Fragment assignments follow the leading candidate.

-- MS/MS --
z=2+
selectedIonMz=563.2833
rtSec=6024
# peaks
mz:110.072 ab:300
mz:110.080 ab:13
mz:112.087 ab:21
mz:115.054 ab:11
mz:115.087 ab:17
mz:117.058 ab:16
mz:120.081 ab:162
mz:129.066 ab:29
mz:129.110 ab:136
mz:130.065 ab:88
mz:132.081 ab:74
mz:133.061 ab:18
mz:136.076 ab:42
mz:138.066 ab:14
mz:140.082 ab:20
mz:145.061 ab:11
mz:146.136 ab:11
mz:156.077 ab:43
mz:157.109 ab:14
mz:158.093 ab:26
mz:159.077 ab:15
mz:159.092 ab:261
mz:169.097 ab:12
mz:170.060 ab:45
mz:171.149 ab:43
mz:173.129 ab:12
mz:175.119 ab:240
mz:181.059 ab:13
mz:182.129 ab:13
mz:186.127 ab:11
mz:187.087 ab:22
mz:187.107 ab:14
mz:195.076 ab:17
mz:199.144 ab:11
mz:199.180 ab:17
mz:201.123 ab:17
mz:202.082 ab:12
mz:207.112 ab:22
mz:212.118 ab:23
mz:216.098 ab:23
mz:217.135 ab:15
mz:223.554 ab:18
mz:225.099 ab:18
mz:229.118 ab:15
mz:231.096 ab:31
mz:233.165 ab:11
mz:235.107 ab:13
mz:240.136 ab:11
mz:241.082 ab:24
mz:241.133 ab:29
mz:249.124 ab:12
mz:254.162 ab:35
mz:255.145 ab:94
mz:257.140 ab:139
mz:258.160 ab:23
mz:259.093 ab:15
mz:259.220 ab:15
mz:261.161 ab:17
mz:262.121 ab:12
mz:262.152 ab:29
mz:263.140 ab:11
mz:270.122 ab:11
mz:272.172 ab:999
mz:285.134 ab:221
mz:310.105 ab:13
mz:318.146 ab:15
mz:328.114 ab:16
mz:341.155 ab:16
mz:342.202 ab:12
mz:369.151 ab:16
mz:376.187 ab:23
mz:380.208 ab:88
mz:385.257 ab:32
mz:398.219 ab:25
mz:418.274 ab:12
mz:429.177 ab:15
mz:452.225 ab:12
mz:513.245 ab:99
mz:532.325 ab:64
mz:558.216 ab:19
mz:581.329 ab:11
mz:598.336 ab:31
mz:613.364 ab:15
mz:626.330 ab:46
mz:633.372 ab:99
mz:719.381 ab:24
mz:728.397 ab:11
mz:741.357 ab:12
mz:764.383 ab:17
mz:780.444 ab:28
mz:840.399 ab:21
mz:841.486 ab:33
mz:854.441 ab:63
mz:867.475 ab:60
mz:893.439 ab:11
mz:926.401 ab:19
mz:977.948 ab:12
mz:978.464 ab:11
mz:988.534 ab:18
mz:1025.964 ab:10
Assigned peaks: 175.119 (y_1 +R), 272.172 (y_2 +P), 385.257 (y_3 +I), 532.325 (y_4 +F), 633.372 (y_5 +T), 780.444 (y_6 +F), 867.475 (y_7 +S), 259.093 (b_2 +EE), 157.109 (y_1-18), 158.093 (y_1-17), 254.162 (y_2-18), 255.145 (y_2-17), 241.082 (b_2-18), 328.114 (b_3-18), 231.096 (a_2), 112.087 (Imm-R-17), 120.081 (Imm-F)
Hits: {"EESFTFIPR": 0.99}
PTMs: none | Molecular formula: C52H76N12O16 | Explained intensity: 41% | Backbone bonds with an ion: 7 of 8 | Neutral mass: 1124.552 Da | Residues the ladder does not order: none

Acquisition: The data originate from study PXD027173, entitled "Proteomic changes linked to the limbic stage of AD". The sample originates from Homo sapiens. Digestion was done with trypsin. The spectra come from Q Exactive HF, and fragmentation was by HCD.